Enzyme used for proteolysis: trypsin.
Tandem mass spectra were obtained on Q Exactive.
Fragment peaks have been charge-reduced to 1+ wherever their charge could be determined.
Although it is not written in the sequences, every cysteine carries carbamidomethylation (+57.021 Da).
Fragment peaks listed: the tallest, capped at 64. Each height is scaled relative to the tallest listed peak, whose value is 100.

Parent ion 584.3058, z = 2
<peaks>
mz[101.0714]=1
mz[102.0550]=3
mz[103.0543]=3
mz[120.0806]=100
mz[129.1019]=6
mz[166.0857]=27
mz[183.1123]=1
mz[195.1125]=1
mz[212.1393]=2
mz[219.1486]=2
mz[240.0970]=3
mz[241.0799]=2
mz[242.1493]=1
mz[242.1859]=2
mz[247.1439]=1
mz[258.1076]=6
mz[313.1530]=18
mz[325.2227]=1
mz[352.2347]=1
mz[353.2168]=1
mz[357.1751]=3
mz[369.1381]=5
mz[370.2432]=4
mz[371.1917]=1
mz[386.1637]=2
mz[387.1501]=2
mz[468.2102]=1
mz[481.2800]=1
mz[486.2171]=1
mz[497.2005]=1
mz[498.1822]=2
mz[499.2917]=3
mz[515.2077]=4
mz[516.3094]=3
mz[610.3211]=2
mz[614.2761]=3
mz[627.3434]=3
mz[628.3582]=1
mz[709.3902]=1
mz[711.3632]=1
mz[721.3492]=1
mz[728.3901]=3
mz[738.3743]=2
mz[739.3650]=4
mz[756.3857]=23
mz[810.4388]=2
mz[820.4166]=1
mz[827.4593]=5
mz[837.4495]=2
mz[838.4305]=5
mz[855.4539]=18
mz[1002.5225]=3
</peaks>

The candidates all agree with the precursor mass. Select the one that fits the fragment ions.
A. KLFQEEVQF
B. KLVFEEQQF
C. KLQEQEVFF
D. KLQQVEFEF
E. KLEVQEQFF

C fits best.

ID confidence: 99%
Annotated peaks: 101.07 = Imm-Q; 102.06 = Imm-E; 120.08 = Imm-F; 166.09 = y1; 219.15 = int(VF-CO); 240.10 = int(QE-H2O); 242.15 = int(LQ); 242.19 = b2; 247.14 = int(VF); 258.11 = int(QE); 313.15 = y2; 352.23 = b3-H2O; 353.22 = b3-NH3; 357.18 = int(QEV); 369.14 = int(EQE-H2O); 370.24 = b3; 371.19 = int(LQE); 386.16 = int(QEQ); 387.15 = int(EQE); 481.28 = b4-H2O; 486.22 = int(EQEV); 515.21 = int(QEQE); 610.32 = b5-NH3; 627.34 = b5; 728.39 = a6; 738.37 = b6-H2O; 739.37 = b6-NH3; 756.39 = b6; 827.46 = a7; 837.45 = b7-H2O; 838.43 = b7-NH3; 855.45 = b7; 1002.52 = b8